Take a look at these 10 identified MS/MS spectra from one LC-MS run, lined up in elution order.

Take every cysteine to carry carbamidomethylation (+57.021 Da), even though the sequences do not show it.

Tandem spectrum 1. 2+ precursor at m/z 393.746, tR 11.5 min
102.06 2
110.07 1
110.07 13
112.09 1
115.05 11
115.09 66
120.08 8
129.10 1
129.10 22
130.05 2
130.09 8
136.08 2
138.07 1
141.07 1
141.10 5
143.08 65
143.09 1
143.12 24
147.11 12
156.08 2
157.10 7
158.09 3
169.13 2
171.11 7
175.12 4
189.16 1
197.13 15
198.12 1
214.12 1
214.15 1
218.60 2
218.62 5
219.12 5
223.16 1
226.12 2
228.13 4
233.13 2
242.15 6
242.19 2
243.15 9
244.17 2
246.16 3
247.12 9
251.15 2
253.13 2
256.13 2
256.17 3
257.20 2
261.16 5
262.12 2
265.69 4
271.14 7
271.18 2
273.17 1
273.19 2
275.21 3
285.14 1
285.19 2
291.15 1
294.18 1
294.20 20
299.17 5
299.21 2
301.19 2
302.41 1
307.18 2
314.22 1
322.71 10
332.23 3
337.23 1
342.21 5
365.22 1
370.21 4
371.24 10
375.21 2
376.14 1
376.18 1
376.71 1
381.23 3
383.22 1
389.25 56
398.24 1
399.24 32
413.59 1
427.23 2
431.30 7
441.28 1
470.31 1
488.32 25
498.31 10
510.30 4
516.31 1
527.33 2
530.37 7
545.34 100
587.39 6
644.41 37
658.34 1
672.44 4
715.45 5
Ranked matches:
1. AAVGVK(gg)K - very high
Share of listed intensity explained: 69%
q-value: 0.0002
Protein's organism: Homo sapiens
Residues whose order the peaks leave open: none
Fragment annotation:
115.09: a2
129.10: y1-18
130.09: y1-17
143.08: b2
143.12: AV-28 internal
147.11: y1
157.10: VG internal
171.11: AV internal
214.15: a3
228.13: AVG internal
242.15: b3
256.17: VGV internal
271.18: a4
273.17: y4^2
299.17: b4
314.22: VK(gg)-28 internal
322.71: y5^2
342.21: VK(gg) internal
371.24: y2-18
389.25: y2
398.24: b5
399.24: GVK(gg) internal
470.31: y3-18
488.32: y3
498.31: VGVK(gg) internal
527.33: y4-18
545.34: y4
644.41: y5
715.45: y6

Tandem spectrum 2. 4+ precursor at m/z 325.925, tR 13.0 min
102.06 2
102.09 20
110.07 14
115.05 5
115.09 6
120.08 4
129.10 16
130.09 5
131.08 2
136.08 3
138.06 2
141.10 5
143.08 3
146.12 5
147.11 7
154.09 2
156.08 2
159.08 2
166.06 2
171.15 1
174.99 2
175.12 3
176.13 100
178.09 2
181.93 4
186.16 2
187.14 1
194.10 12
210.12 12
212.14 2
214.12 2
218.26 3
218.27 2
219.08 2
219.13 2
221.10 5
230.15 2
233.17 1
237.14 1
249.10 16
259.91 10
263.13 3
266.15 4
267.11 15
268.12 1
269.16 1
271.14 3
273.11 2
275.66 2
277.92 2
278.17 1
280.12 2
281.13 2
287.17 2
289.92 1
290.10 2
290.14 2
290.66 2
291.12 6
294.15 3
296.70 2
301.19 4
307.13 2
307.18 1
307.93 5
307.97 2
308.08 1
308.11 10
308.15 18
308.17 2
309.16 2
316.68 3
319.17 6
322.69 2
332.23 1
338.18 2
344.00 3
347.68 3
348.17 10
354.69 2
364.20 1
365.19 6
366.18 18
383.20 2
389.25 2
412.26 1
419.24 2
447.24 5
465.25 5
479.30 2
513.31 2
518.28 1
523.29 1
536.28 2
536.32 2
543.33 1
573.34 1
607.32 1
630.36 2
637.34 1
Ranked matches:
1. EHVVAASK(gg)AM(ox)K - high
Share of listed intensity explained: 29%
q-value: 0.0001
Residues whose order the peaks leave open: E1-H2
Fragment annotation:
102.06: a1
110.07: imm. H
129.10: y1-18
130.09: y1-17
147.11: y1
230.15: y2-64
249.10: b2-18
267.11: b2
294.15: y2
301.19: y3-64
338.18: a3
347.68: b7^2
348.17: b3-18
365.19: y3
366.18: b3
383.20: y6^2
447.24: b4-18
465.25: b4
518.28: b5-18
536.28: b5
543.33: y4-64
607.32: b6
630.36: y5-64

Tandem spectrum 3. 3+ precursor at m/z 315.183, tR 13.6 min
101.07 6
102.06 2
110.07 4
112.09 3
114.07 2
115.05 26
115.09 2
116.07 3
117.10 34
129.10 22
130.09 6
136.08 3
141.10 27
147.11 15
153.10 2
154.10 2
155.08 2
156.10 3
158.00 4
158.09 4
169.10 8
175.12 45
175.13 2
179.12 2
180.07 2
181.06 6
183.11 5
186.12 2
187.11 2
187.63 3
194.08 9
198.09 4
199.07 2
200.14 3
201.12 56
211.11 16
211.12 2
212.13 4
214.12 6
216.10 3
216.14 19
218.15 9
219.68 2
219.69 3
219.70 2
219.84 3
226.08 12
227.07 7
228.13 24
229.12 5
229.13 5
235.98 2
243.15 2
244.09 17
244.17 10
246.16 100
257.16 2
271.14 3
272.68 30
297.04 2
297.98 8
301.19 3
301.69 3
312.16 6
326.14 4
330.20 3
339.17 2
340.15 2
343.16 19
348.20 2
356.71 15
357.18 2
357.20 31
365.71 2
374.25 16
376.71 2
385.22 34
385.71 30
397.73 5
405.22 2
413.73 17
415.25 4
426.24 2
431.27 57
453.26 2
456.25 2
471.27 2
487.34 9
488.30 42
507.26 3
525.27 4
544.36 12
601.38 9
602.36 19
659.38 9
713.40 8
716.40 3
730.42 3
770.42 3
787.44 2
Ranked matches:
1. VQDIK(gg)AR - very high
Share of listed intensity explained: 30%
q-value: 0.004
Protein's organism: Homo sapiens
Residues whose order the peaks leave open: V1-Q2
Fragment annotation:
101.07: imm. Q
112.09: imm. R-17
158.09: y1-17
175.12: y1
200.14: a2
211.11: b2-17
228.13: b2
229.13: y2-17
246.16: y2
301.19: y4^2
326.14: b3-17
343.16: b3
357.18: QDI internal
413.73: y6-18^2
456.25: b4
471.27: y3-17
488.30: y3
601.38: y4
716.40: y5

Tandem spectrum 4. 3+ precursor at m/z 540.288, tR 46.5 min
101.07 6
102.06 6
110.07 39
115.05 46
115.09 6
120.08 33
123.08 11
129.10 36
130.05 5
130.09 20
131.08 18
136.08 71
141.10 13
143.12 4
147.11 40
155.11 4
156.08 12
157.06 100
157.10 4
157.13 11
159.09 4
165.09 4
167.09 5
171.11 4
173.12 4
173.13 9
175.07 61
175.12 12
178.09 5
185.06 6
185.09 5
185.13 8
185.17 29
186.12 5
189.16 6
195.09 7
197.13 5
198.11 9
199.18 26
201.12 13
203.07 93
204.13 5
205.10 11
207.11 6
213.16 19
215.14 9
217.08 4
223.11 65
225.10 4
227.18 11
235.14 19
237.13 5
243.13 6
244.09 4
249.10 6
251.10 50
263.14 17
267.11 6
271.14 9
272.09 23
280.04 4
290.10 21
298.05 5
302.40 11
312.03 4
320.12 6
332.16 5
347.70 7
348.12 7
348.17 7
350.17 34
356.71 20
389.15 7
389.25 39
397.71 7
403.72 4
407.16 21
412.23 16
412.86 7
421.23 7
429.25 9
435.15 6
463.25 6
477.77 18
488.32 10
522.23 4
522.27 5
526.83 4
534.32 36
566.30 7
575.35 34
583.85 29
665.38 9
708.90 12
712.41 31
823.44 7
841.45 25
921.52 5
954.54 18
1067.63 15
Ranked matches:
1. SDSYVLLEHSVK(gg)K - very high
Share of listed intensity explained: 67%
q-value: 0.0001
Protein's organism: Homo sapiens
Residues whose order the peaks leave open: S1-D2
Fragment annotation:
102.06: imm. E
110.07: imm. H
129.10: y1-18
130.09: y1-17
136.08: imm. Y
147.11: y1
175.07: a2
185.06: b2-18
185.17: VL-28 internal
199.18: LL-28 internal
203.07: b2
213.16: VL internal
215.14: LE-28 internal
223.11: SY-28 internal
225.10: HS internal
227.18: LL internal
235.14: YV-28 internal
243.13: LE internal
249.10: EH-18 internal
251.10: SY internal
263.14: YV internal
267.11: EH internal
272.09: b3-18
290.10: b3
332.16: SYV-18 internal
347.70: y5-18^2
350.17: SYV internal
356.71: y5^2
389.25: y2
412.23: y6-18^2
421.23: y6^2
429.25: SVK(gg) internal
435.15: b4-18
463.25: SYVL internal
477.77: y7^2
488.32: y3
534.32: y8^2
575.35: y4
583.85: y9^2
665.38: y10^2
708.90: y11^2
712.41: y5
823.44: y6-18
841.45: y6
954.54: y7
1067.63: y8

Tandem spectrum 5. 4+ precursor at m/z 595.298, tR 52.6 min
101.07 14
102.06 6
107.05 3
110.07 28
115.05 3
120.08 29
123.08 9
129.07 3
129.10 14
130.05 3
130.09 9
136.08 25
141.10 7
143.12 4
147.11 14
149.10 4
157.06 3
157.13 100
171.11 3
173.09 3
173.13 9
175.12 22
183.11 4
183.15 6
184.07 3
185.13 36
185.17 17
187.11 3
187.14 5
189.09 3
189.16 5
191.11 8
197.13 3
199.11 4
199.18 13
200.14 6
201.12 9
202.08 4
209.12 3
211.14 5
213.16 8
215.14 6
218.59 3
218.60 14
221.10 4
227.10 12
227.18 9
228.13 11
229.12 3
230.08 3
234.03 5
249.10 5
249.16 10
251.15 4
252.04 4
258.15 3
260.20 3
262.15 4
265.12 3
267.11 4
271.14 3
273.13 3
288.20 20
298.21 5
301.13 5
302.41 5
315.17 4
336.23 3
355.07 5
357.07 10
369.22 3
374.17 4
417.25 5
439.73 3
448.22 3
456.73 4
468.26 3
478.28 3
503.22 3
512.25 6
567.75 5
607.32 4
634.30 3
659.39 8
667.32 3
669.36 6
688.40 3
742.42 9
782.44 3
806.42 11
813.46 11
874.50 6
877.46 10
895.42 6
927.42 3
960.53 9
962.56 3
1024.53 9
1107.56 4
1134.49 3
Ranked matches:
1. ALLVQHESSNQM(ox)FAM(ox)K(gg)EIR - very high
Share of listed intensity explained: 44%
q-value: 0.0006
Protein's organism: Homo sapiens
Residues whose order the peaks leave open: A1-L2, V4-Q5, H6-M12
Fragment annotation:
101.07: imm. Q
102.06: imm. E
110.07: imm. H
120.08: imm. F
157.13: a2
175.12: y1
185.13: b2
288.20: y2
298.21: b3
417.25: y3
478.28: LVQH internal
659.39: y4
742.42: y5-64
806.42: y5
813.46: y6-64
877.46: y6
895.42: y14-64^2
927.42: y14^2
960.53: y7-64
1024.53: y7
1107.56: y8-64

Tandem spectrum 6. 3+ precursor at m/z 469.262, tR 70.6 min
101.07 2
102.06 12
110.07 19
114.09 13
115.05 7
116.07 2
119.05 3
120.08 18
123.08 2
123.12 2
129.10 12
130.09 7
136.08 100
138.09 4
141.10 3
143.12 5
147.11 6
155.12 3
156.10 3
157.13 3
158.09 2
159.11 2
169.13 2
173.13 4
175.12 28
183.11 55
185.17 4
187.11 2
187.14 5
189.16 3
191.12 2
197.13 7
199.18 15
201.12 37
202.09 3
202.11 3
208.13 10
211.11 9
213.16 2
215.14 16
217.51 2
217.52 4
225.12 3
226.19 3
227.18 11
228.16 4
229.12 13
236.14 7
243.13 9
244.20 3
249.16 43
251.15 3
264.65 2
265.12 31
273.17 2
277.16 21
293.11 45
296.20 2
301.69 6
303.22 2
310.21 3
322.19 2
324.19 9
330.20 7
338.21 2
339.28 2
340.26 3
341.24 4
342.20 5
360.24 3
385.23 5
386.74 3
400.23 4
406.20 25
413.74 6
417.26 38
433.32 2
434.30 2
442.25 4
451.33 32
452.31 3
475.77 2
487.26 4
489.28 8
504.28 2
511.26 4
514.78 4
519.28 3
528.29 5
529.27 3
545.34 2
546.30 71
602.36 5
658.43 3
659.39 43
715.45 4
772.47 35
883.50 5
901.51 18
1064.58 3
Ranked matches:
1. EVLYELIEK(gg)R - very high
Share of listed intensity explained: 66%
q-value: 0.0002
Protein's organism: Homo sapiens
Residues whose order the peaks leave open: E1-V2
Fragment annotation:
102.06: a1
136.08: imm. Y
158.09: y1-17
175.12: y1
185.17: VL-28 internal
199.18: LI-28 internal
201.12: a2
211.11: b2-18
213.16: VL internal
215.14: EL-28 internal
225.12: EL-18 internal
227.18: LI internal
229.12: b2
243.13: EL internal
249.16: LY-28 internal
264.65: y3-18^2
265.12: YE-28 internal
277.16: LY internal
293.11: YE internal
324.19: b3-18
330.20: y4^2
342.20: b3
386.74: y5^2
400.23: y2-17
406.20: LYE internal
417.26: y2
442.25: y6-18^2
487.26: b4-18
519.28: LYEL internal
528.29: y3-18
529.27: y3-17
546.30: y3
659.39: y4
772.47: y5
883.50: y6-18
901.51: y6
1064.58: y7

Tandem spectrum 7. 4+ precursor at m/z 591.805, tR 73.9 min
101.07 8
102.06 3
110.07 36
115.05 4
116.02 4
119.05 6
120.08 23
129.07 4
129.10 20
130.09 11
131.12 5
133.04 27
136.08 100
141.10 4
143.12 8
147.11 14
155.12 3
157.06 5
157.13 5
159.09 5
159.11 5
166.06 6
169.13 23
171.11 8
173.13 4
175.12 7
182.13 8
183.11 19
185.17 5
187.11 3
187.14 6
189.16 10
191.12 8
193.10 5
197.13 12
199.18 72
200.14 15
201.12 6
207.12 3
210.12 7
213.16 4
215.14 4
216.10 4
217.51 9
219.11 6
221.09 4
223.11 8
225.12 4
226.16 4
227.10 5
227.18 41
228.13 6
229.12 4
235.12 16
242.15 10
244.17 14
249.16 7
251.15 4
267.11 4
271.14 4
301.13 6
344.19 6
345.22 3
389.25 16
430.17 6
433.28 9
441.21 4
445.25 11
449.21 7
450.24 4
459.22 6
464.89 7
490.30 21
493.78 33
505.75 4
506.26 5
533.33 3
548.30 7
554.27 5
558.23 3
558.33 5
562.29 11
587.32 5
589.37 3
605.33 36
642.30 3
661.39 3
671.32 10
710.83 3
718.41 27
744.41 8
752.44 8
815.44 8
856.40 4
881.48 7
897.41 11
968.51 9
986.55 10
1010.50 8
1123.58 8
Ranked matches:
1. LLIQYHEPELCSYLDTK(gg)K - very high
Share of listed intensity explained: 47%
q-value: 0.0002
Protein's organism: Homo sapiens
Residues whose order the peaks leave open: I3-E9, L10-C11
Fragment annotation:
101.07: imm. Q
102.06: imm. E
110.07: imm. H
129.10: y1-18
130.09: y1-17
133.04: imm. C(cam)
136.08: imm. Y
147.11: y1
199.18: a2
227.18: b2
389.25: y2
430.17: YHE internal
441.21: DTK(gg)-18 internal
459.22: DTK(gg) internal
490.30: y3
558.23: QYHE internal
562.29: b9^2
587.32: y4-18
605.33: y4
718.41: y5
881.48: y6
968.51: y7
1123.58: b9

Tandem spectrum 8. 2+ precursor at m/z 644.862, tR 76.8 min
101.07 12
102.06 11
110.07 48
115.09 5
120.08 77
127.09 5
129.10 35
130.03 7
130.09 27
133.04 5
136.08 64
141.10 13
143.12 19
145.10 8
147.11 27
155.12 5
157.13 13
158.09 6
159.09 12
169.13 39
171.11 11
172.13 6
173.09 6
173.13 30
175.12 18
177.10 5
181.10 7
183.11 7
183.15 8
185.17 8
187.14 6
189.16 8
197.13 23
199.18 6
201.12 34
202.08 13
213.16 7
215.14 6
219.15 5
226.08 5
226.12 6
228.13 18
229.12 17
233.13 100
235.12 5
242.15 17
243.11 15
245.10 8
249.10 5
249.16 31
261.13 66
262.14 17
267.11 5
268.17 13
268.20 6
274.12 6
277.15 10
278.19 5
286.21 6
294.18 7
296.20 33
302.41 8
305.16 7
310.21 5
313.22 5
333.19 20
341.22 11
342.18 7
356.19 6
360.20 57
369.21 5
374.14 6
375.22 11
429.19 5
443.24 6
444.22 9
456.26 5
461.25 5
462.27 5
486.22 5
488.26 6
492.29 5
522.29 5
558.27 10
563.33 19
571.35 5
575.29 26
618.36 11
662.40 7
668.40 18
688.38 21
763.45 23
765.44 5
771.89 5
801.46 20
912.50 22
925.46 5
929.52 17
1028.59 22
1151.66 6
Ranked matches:
1. M(ox)LVQLINQWK - very high
Share of listed intensity explained: 41%
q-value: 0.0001
Protein's organism: Homo sapiens
Residues whose order the peaks leave open: none
Fragment annotation:
101.07: imm. Q
129.10: y1-18
130.09: y1-17
147.11: y1
159.09: imm. W
197.13: b2-64
233.13: a2
261.13: b2
296.20: b3-64
333.19: y2
341.22: LVQ internal
342.18: b3-18
356.19: INQ internal
360.20: b3
429.19: NQW internal
443.24: y3-18
444.22: y3-17
461.25: y3
488.26: b4
558.27: y4-17
571.35: y9^2
575.29: y4
688.38: y5
801.46: y6
912.50: y7-17
929.52: y7
1028.59: y8

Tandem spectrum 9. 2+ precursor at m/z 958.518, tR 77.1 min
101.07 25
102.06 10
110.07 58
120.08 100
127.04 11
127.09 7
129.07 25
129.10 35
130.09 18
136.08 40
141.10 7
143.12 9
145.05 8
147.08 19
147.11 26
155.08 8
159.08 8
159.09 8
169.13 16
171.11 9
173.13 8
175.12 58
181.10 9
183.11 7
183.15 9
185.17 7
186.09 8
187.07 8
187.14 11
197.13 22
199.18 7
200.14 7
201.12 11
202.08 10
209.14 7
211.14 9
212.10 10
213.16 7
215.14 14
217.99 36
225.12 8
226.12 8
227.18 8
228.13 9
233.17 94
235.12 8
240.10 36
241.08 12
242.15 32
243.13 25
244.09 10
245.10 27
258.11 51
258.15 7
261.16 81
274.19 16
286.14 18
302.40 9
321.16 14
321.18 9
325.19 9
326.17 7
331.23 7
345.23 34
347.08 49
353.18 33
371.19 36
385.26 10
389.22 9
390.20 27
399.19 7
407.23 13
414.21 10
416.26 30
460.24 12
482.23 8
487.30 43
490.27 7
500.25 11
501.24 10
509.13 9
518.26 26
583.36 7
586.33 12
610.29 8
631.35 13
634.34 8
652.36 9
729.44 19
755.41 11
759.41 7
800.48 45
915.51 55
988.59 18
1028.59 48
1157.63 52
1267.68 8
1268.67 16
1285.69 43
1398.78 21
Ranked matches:
1. FLEQLQELDAK(gg)AAAVR - very high
Share of listed intensity explained: 59%
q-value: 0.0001
Protein's organism: Homo sapiens
Residues whose order the peaks leave open: F1-L2
Fragment annotation:
101.07: imm. Q
102.06: imm. E
120.08: imm. F
143.12: AV-28 internal
159.08: DA-28 internal
171.11: AV internal
175.12: y1
187.07: DA internal
215.14: LE-28 internal
225.12: LE-18 internal
233.17: a2
240.10: EQ-18 internal
242.15: QL internal
243.13: LE internal
258.11: EQ internal
261.16: b2
274.19: y2
345.23: y3
353.18: LEQ-18 internal
371.19: LEQ internal
390.20: b3
416.26: y4
487.30: y5
490.27: a4
500.25: b4-18
501.24: b4-17
518.26: b4
631.35: b5
634.34: y11-18^2
729.44: y6
755.41: y13-17^2
759.41: b6
800.48: y7
915.51: y8
1028.59: y9
1157.63: y10
1267.68: y11-18
1268.67: y11-17
1285.69: y11
1398.78: y12

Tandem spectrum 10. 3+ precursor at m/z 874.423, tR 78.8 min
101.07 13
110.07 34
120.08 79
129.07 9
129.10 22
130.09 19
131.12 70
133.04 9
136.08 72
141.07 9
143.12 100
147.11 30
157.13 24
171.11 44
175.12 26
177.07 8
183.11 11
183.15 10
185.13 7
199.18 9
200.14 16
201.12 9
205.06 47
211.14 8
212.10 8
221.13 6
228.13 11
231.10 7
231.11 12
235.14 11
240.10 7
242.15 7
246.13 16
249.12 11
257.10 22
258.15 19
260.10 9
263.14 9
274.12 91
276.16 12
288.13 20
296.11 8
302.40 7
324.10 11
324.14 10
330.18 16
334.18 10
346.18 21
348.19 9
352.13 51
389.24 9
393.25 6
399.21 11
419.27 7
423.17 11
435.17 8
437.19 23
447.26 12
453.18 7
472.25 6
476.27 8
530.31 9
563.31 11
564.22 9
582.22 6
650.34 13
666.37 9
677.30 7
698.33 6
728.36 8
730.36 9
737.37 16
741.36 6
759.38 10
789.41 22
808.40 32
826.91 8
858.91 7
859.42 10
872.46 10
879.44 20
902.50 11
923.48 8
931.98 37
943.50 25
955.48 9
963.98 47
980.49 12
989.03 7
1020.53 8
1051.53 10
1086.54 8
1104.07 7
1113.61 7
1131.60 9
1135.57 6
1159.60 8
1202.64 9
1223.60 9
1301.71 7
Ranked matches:
1. M(ox)GFTELPLTGSTFHDQIAM(ox)LSHR - very high
Share of listed intensity explained: 31%
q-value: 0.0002
Residues whose order the peaks leave open: M1-G2, P7-L8, T9-F13, D15-I17, A18-L20, S21-H22
Fragment annotation:
101.07: imm. Q
110.07: imm. H
120.08: imm. F
141.07: b2-64
175.12: y1
177.07: a2
205.06: b2
288.13: b3-64
324.14: a3
352.13: b3
399.21: y3
435.17: b4-18
453.18: b4
564.22: b5-18
582.22: b5
666.37: y6-64
677.30: b6-18
728.36: b7-64
730.36: y6
826.91: y15-64^2
858.91: y15^2
859.42: y15^2 13C
931.98: y17-64^2
955.48: y17-17^2
963.98: y17^2
1020.53: y18^2
1086.54: y9
1135.57: y20^2
1159.60: y10-64
1223.60: y10

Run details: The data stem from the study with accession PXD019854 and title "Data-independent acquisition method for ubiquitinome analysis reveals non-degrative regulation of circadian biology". Source species: Homo sapiens. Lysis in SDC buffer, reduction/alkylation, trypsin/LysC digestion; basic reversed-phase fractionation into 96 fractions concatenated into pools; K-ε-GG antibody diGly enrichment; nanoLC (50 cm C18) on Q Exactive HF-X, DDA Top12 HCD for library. Conditions of this sample: strain: U2OS; material: cells; treatment: MG132 (proteasome inhibitor); dose: 10 µM; time: 4 h; medium: DMEM with 10% fetal bovine serum; extract: diGly (K-ε-GG) antibody enrichment; fraction: pool P1. The peptides result from digestion with trypsin. Tandem mass spectra were obtained by HCD.